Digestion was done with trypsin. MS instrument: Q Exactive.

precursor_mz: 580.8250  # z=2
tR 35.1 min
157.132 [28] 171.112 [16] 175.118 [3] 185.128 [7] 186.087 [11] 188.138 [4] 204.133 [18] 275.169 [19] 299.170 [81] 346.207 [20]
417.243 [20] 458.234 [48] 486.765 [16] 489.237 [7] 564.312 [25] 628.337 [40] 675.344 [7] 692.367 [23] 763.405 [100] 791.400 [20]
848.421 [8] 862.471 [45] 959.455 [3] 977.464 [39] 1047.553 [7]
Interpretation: LGQVAQFAAAGK
Certainty: tentative
Other contenders: IGQVAQFAAAGK, tentative
The sequence fits with Ile and with Leu.
Assigned peaks under the best match:
mz,ion
204.133,y2
275.169,y3
346.207,y4
417.243,y5
564.312,y6
692.367,y7
763.405,y8
862.471,y9
1047.553,y11
171.112,b2
299.170,b3
675.344,y7-NH3
186.087,int GQ